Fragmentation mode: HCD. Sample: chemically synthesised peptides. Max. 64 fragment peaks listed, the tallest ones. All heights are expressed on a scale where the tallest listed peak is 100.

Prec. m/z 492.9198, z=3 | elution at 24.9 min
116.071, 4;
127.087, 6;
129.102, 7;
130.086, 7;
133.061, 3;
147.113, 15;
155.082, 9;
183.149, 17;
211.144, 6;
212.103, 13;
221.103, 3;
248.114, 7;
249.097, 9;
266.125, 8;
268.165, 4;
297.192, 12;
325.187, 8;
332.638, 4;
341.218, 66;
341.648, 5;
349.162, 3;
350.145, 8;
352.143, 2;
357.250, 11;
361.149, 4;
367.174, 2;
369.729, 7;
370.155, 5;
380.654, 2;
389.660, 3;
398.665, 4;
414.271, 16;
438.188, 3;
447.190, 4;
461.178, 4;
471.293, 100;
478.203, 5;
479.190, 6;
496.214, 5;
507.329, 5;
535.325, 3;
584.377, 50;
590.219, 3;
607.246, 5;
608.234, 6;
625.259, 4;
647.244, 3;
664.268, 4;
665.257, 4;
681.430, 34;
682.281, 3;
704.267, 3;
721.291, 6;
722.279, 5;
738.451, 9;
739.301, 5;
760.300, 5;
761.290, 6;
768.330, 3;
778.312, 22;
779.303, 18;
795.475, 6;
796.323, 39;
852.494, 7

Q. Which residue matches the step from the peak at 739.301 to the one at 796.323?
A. The difference is 57.022, which corresponds to glycine (G), residue mass 57.021.

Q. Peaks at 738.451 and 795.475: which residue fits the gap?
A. Spacing 57.024 -> glycine (G), residue mass 57.021.

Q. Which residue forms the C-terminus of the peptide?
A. Lysine [K].

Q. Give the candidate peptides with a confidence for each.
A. QHTEEGGGPLGGPLK
Probability correct: 0.99

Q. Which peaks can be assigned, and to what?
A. 127.087 -> internal GP-CO | 129.102 -> y1-H2O | 130.086 -> y1-NH3 | 147.113 -> y1 | 155.082 -> internal GP | 183.149 -> internal PL-CO | 211.144 -> internal PL | 212.103 -> internal GGP | 248.114 -> b2-H2O | 249.097 -> b2-NH3 | 266.125 -> b2 | 268.165 -> internal GPL | 325.187 -> internal GGPL | 332.638 -> b6-H2O++ | 341.218 -> y7++ | 349.162 -> b3-H2O | 350.145 -> b3-NH3 | 357.250 -> y3 | 361.149 -> b7-H2O++ | 367.174 -> b3 | 369.729 -> y8++ | 370.155 -> b7++ | 389.660 -> b8-H2O++ | 398.665 -> b8++ | 414.271 -> y4 | 438.188 -> b9-H2O++ | 447.190 -> b9++ | 471.293 -> y5 | 478.203 -> b4-H2O | 479.190 -> b4-NH3 | 496.214 -> b4 | 535.325 -> internal PLGGPL | 584.377 -> y6 | 607.246 -> b5-H2O | 608.234 -> b5-NH3 | 625.259 -> b5 | 664.268 -> b6-H2O | 665.257 -> b6-NH3 | 681.430 -> y7 | 682.281 -> b6 | 721.291 -> b7-H2O | 722.279 -> b7-NH3 | 738.451 -> y8 | 739.301 -> b7 | 768.330 -> a8 | 778.312 -> b8-H2O | 779.303 -> b8-NH3 | 795.475 -> y9 | 796.323 -> b8 | 852.494 -> y10